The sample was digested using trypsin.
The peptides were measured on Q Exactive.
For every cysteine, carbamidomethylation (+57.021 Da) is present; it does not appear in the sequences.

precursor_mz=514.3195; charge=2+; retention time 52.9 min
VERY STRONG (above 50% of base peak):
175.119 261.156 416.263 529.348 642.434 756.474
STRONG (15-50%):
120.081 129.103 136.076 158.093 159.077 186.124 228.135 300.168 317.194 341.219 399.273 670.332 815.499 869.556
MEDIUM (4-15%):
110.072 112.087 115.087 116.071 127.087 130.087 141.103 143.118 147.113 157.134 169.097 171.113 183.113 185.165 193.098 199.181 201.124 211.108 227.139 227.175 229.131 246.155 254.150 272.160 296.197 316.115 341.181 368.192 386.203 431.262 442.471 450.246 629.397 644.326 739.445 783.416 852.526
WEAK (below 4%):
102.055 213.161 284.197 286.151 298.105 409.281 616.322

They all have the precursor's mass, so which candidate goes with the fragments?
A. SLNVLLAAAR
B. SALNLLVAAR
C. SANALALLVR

SALNLLVAAR, candidate B.

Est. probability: 0.99
Matched peaks:
* 112.087 = Imm-R-NH3
* 143.118 = internal VA-CO
* 158.093 = y1-NH3
* 159.077 = b2
* 171.113 = internal VA
* 175.119 = y1
* 185.165 = internal LV-CO
* 199.181 = internal LL-CO
* 213.161 = internal LV
* 227.175 = internal LL
* 228.135 = internal LN
* 229.131 = y2-NH3
* 246.155 = y2
* 254.150 = b3-H2O
* 272.160 = b3
* 284.197 = internal LVA
* 300.168 = y3-NH3
* 317.194 = y3
* 341.219 = internal LNL
* 368.192 = b4-H2O
* 386.203 = b4
* 416.263 = y4
* 529.348 = y5
* 642.434 = y6
* 739.445 = y7-NH3
* 756.474 = y7
* 852.526 = y8-NH3
* 869.556 = y8
Probable second peptide in the scan: SKEGEIIIGYFQR, 3+, precursor 513.95. Ions: y3 450.246, b6 644.326, y5 670.332, y6 783.416